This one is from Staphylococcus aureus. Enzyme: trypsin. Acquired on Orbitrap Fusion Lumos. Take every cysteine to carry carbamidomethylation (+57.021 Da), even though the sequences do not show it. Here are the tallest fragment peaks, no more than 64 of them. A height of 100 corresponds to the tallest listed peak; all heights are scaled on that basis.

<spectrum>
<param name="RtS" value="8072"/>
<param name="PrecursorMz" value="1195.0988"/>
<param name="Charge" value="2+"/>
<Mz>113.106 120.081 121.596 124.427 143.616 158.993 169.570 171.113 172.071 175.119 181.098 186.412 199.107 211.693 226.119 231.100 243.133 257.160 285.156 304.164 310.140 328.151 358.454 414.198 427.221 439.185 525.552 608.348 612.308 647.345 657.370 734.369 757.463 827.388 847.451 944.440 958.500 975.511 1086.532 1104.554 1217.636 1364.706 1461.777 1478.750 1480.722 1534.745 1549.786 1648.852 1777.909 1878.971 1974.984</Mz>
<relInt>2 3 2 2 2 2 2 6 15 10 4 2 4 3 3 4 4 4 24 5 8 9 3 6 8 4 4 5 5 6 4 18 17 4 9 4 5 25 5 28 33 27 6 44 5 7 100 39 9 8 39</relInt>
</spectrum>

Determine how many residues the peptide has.
Residues: 21.

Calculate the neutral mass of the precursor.
The neutral mass is 2388.183 Da, from (m/z − 1.00728) × 2.

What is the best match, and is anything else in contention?
#1 NGLEPTEVANFLEQLSTEIER (prob. 99%)

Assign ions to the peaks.
m/z 120.081: imm. F
m/z 171.113: internal GL
m/z 172.071: b2
m/z 175.119: y1
m/z 181.098: internal PT-H2O
m/z 199.107: internal PT
m/z 231.100: internal TE
m/z 243.133: internal LE
m/z 257.160: a3
m/z 285.156: b3
m/z 304.164: y2
m/z 310.140: internal EPT-H2O
m/z 328.151: internal EPT
m/z 414.198: b4
m/z 427.221: internal PTEV
m/z 734.369: y6
m/z 847.451: y7
m/z 975.511: y8
m/z 1086.532: y9-H2O
m/z 1104.554: y9
m/z 1217.636: y10
m/z 1364.706: y11
m/z 1478.750: y12
m/z 1549.786: y13
m/z 1648.852: y14
m/z 1777.909: y15

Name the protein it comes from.
Cell division protein DivIVA (TMSFP482_10780, A0A5S9I3V9), residues 18 to 38 (shared; other genes: 4).

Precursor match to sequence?
Calculation gives m/z 1195.0977, hence an error of +0.9 ppm.